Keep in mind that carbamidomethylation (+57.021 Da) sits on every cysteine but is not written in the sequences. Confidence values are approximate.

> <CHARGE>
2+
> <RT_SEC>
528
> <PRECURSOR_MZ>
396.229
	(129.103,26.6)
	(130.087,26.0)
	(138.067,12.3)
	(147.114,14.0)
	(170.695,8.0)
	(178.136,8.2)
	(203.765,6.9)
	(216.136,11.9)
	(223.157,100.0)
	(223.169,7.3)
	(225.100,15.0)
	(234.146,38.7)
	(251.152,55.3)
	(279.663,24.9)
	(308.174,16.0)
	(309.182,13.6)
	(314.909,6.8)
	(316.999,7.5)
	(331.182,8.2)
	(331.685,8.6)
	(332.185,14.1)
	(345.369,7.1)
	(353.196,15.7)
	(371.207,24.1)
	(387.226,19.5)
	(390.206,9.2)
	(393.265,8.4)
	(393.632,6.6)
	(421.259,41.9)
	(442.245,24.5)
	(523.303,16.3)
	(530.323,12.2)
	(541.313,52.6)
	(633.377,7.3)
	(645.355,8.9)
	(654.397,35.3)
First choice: HIVAHSK, very strong, 99%
Chemical formula: C35H58N12O9 | Monoisotopic mass: 790.4450 Da | Explained intensity: 80% | Cleavages seen: 6 of 6 | From protein: Target of rapamycin complex subunit lst8 (LOC113501701, A0A7E5WE25) | Residues: 211-217 | Species: Trichoplusia ni | Residues the ladder does not order: none
Fragment ions: y1 (147.114), y2 (234.146), y3 (371.207), y4 (442.245), y5 (541.313), y6 (654.397), b2 (251.152), b4 (421.259), b5^2+ (279.663), b6 (645.355), y1-18 (129.103), y1-17 (130.087), y2-18 (216.136), y3-18 (353.196), y5-18 (523.303), a2 (223.157), a4 (393.265), p-18^2+ (387.226), internal HS (225.100), internal VAH (308.174)

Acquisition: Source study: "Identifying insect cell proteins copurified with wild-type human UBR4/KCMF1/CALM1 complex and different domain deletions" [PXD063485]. Sample organism: Trichoplusia ni. Sample conditions: strain: High Five cells; material: purified recombinant human UBR4/KCMF1/CALM1 complex with copurified insect proteins; extract: HisTrap affinity and size-exclusion purification. The peptides come from proteins digested with trypsin. Mass spectrometer: Orbitrap Exploris 480. Fragmentation method: HCD.